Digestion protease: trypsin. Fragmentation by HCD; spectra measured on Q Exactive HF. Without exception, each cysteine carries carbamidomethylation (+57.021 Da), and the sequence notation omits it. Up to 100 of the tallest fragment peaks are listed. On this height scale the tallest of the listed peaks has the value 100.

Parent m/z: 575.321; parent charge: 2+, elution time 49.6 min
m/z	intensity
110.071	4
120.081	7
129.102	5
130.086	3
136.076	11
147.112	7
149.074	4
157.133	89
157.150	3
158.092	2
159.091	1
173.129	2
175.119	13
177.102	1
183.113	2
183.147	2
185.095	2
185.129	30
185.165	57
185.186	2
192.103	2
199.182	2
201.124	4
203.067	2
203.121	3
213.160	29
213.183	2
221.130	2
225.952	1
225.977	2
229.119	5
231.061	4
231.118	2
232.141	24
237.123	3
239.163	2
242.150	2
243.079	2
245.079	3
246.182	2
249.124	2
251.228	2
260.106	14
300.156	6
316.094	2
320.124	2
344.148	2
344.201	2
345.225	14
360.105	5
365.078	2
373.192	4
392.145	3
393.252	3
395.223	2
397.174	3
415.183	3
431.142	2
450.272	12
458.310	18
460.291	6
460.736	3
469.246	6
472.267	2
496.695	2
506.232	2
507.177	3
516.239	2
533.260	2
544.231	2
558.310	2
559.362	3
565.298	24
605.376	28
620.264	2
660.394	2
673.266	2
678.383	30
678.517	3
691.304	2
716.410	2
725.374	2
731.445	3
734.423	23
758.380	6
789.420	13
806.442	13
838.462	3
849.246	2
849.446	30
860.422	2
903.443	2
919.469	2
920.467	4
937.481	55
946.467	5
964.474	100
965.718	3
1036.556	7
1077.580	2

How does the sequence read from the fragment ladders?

Precursor (2+) at m/z 575.321: neutral mass 1148.627 Da.

Reading the y ions from the C-terminus, with water plus a proton (19.018) as the start:
y1 147.112: +128.094 = K
y2 246.182: +99.070 = V
y3 393.252: +147.070 = F
y4 450.272: +57.020 = G
y5 565.298: +115.026 = a gap consistent with D
y6 678.383: +113.085 = L/I
y7 806.442: +128.059 = Q
y8 937.481: +131.039 = M
y9 1036.556: +99.075 = V
MH+ exceeds the last y ion by 113.08, corresponding to L/I

Reading the b ions from the N-terminus, with a proton (1.007) as the start:
b2 213.160: +212.153 = a gap, perhaps L/I + V
b3 344.201: +131.041 = M

Together the steps give LVMQL[gap 115.026]GFVK, with each open stretch written as its mass. L = Leu or Ile.

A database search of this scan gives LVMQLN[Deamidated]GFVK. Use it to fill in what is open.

- N[Deamidated]: calculated 115.027, observed 115.026
Peptide mass: 1148.626 Da (calculated).

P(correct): 99%
Fragment annotation: 147.112: y1+; 246.182: y2+; 393.252: y3+; 450.272: y4+; 565.298: y5+; 678.383: y6+; 806.442: y7+; 937.481: y8+; 469.246: y8++; 1036.556: y9+; 213.160: b2+; 344.201: b3+; 129.102: y1-H2O+; 130.086: y1-NH3+; 789.420: y7-NH3+; 460.736: y8-NH3++; 185.165: a2+; 320.124: int. N[Deamidated]GF; 373.192: int. MQL; 120.081: F immonium